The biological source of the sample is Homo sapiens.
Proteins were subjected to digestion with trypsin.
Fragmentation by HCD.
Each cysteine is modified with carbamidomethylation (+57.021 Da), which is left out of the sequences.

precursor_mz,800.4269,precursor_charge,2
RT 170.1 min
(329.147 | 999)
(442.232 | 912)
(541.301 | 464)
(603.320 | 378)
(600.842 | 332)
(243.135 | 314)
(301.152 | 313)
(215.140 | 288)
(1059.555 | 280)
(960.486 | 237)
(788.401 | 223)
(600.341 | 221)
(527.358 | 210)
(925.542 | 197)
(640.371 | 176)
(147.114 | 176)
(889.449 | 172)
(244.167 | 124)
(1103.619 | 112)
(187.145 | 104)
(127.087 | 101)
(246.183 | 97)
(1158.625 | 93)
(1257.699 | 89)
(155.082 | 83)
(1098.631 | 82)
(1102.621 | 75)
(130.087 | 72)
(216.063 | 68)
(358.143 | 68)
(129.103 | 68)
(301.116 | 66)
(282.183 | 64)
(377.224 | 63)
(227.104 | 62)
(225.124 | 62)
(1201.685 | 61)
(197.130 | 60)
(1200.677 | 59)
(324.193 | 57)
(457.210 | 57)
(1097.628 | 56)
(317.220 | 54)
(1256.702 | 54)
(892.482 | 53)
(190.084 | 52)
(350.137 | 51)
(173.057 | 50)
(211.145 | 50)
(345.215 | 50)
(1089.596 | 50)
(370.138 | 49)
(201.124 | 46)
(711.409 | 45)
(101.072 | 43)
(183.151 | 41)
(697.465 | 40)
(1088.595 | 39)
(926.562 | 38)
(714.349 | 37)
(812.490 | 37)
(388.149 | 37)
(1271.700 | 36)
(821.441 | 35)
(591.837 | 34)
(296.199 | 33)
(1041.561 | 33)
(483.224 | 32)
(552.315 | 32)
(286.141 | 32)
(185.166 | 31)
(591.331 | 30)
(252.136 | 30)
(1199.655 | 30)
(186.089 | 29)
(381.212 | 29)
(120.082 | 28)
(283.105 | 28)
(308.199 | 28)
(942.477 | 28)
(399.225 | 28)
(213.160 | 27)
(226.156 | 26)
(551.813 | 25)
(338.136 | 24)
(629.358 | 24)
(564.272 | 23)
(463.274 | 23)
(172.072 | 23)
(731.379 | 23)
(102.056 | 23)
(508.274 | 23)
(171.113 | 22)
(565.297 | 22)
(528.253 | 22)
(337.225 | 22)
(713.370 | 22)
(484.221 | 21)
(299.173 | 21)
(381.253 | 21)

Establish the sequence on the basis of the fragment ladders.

The precursor is at m/z 800.4269, its charge is 2+, and its neutral mass is 1598.839 Da.

y series, read from the C-terminus, beginning at water plus a proton (19.018):
y1 147.114: +128.096 = K
y2 246.183: +99.069 = V
y3 377.224: +131.041 = M
y5 603.320: +226.096 = a gap, perhaps E + P
y6 731.379: +128.059 = Q
y7 788.401: +57.022 = G
y8 889.449: +101.048 = T
y9 960.486: +71.037 = A
y10 1059.555: +99.069 = V
y11 1158.625: +99.070 = V
y12 1271.700: +113.075 = L/I
Taking the last y ion from MH+ leaves 328.15 = a gap, not read here

Here is the b series, read from the N-terminus and starting from a proton (1.007):
b? 216.063: +215.056 = a gap, not read here
b? 329.147: +113.084 = L/I
b? 442.232: +113.085 = L/I
b? 541.301: +99.069 = V
b? 640.371: +99.070 = V
b? 711.409: +71.038 = A

The steps fix <gap 215.056>LLVVATGQ<gap 226.096>MVK, where a mass stands for residues that they leave open. L = Leu or Ile.

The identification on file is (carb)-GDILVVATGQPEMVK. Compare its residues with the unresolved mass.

Gap 215.056 -> (carb)-GD (215.054)
Gap 226.096 -> PE (226.095)
Its calculated mass is 1598.834 Da, and the precursor gives 1598.839.

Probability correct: 99%
Explained peaks: 147.114 y1 | 246.183 y2 | 377.224 y3 | 603.320 y5 | 731.379 y6 | 788.401 y7 | 889.449 y8 | 960.486 y9 | 1059.555 y10 | 1158.625 y11 | 1271.700 y12 | 216.063 b2 | 329.147 b3 | 442.232 b4 | 541.301 b5 | 640.371 b6 | 711.409 b7 | 129.103 y1-H2O | 130.087 y1-NH3 | 713.370 y6-H2O | 714.349 y6-NH3 | 942.477 y9-H2O | 301.152 a3 | 171.113 int VA | 185.166 int LV-CO | 186.089 int GQ | 213.160 int LV | 227.104 int PE | 358.143 int PEM | 457.210 int PEMV | 101.072 imm Q | 102.056 imm E